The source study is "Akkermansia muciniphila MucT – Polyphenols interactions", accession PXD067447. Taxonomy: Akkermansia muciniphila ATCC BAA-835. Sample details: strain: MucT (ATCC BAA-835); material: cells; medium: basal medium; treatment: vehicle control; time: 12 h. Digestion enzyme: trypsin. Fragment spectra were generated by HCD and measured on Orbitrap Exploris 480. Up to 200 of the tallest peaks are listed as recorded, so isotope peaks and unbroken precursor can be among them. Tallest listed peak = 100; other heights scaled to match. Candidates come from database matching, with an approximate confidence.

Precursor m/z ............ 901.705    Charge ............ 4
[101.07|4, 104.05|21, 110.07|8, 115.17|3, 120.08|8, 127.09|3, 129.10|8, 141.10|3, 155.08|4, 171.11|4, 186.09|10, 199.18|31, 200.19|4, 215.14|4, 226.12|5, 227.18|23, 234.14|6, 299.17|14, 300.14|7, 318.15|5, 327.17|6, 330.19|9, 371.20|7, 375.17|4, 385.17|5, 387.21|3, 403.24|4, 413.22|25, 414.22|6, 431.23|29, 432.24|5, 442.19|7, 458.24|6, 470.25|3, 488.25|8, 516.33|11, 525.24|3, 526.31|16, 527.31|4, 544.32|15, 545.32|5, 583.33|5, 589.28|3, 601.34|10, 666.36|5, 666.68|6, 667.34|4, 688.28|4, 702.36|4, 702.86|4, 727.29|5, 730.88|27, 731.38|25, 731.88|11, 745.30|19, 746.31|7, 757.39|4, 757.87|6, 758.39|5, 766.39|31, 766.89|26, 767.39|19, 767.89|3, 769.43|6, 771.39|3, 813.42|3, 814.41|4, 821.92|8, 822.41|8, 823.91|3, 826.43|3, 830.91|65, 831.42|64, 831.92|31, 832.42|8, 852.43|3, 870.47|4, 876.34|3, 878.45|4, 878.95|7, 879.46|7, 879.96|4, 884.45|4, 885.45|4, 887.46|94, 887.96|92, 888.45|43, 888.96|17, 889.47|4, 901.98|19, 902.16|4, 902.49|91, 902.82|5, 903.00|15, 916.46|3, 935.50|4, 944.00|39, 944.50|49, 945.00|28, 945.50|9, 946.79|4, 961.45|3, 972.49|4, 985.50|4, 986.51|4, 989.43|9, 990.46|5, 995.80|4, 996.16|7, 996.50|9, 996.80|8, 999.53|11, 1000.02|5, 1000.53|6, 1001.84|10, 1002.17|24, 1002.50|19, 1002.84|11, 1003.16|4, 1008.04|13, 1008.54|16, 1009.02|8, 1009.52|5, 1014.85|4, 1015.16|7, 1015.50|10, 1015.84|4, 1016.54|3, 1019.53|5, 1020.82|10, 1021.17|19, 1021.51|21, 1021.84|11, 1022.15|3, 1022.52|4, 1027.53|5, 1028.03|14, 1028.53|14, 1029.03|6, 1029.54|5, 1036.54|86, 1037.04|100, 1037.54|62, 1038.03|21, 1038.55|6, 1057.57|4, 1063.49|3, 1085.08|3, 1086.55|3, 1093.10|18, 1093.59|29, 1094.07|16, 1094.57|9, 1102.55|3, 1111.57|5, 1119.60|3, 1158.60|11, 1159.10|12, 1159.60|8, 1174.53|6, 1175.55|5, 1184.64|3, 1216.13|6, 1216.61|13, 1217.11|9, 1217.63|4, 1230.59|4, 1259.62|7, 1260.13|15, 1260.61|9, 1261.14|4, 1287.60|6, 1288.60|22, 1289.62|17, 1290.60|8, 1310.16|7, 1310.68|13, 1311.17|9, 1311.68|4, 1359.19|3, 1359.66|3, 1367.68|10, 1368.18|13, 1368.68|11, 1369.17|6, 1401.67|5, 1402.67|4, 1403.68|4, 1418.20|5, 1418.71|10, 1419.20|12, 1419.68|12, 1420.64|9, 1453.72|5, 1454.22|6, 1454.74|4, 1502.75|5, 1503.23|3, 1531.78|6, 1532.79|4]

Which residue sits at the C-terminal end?
Residue: lysine (K).

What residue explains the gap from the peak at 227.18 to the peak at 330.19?
The match is cysteine (C): gap 103.01, residue mass 103.01.

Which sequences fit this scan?
IICTIGPATDTSDMLGQLIEAGANVFRLNMSHSK
Assignment confidence: almost certain

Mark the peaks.
234.14 -> y2 | 371.20 -> y3 | 458.24 -> y4 | 589.28 -> y5 | 972.49 -> y8 | 702.36 -> y12++ | 730.88 -> y13++ | 1531.78 -> y14 | 766.39 -> y14++ | 830.91 -> y15++ | 887.46 -> y16++ | 944.00 -> y17++ | 1008.04 -> y18++ | 1036.54 -> y19++ | 1093.10 -> y20++ | 1158.60 -> y21++ | 1216.13 -> y22++ | 1259.62 -> y23++ | 1310.16 -> y24++ | 1367.68 -> y25++ | 1418.20 -> y26++ | 1453.72 -> y27++ | 1001.84 -> y28+++ | 1020.82 -> y29+++ | 227.18 -> b2 | 330.19 -> b3 | 431.23 -> b4 | 544.32 -> b5 | 601.34 -> b6 | 769.43 -> b8 | 870.47 -> b9 | 985.50 -> b10 | 1086.55 -> b11 | 1288.60 -> b13 | 1419.68 -> b14 | 129.10 -> y1-H2O | 1102.55 -> y9-NH3 | 757.39 -> y14-H2O++ | 757.87 -> y14-NH3++ | 821.92 -> y15-H2O++ | 878.45 -> y16-H2O++ | 878.95 -> y16-NH3++ | 935.50 -> y17-NH3++ | 999.53 -> y18-NH3++ | 1027.53 -> y19-H2O++ | 1028.03 -> y19-NH3++ | 413.22 -> b4-H2O | 526.31 -> b5-H2O | 583.33 -> b6-H2O | 1401.67 -> b14-H2O | 199.18 -> a2 | 403.24 -> a4 | 516.33 -> a5 | 1260.61 -> a13 | 127.09 -> internal GP-CO | 155.08 -> internal GP | 171.11 -> internal IG | 186.09 -> internal GQ | 215.14 -> internal TI | 226.12 -> internal GPA | 299.17 -> internal LGQ | 300.14 -> internal ICT-H2O | 318.15 -> internal ICT | 327.17 -> internal GPAT | 375.17 -> internal CTIG | 385.17 -> internal PATD | 101.07 -> imm(Q) | 104.05 -> imm(M) | 110.07 -> imm(H) | 120.08 -> imm(F) | 200.19 -> a2 isotope | 414.22 -> b4-H2O isotope | 432.24 -> b4 isotope | 527.31 -> b5-H2O isotope | 545.32 -> b5 isotope | 702.86 -> y12++ isotope | 731.38 -> y13++ isotope | 731.88 -> y13++ 2nd isotope | 766.89 -> y14++ isotope | 767.39 -> y14++ 2nd isotope | 767.89 -> y14++ 3rd isotope | 822.41 -> y15-H2O++ isotope | 831.42 -> y15++ isotope | 831.92 -> y15++ 2nd isotope | 832.42 -> y15++ 3rd isotope | 887.96 -> y16++ isotope | 888.45 -> y16++ 2nd isotope | 888.96 -> y16++ 3rd isotope | 944.50 -> y17++ isotope | 945.00 -> y17++ 2nd isotope | 945.50 -> y17++ 3rd isotope | 1002.17 -> y28+++ isotope | 1002.50 -> y28+++ 2nd isotope | 1002.84 -> y28+++ 3rd isotope | 1008.54 -> y18++ isotope | 1028.53 -> y19-NH3++ isotope | 1029.03 -> y19-NH3++ 2nd isotope | 1037.04 -> y19++ isotope | 1037.54 -> y19++ 2nd isotope | 1159.10 -> y21++ isotope | 1159.60 -> y21++ 2nd isotope | 1260.13 -> y23++ isotope | 1289.62 -> b13 isotope | 1368.18 -> y25++ isotope | 1368.68 -> y25++ 2nd isotope | 1369.17 -> y25++ 3rd isotope | 1402.67 -> b14-H2O isotope | 1403.68 -> b14-H2O 2nd isotope | 1418.71 -> y26++ isotope | 1419.20 -> y26++ 2nd isotope | 1454.22 -> y27++ isotope | 1532.79 -> y14 isotope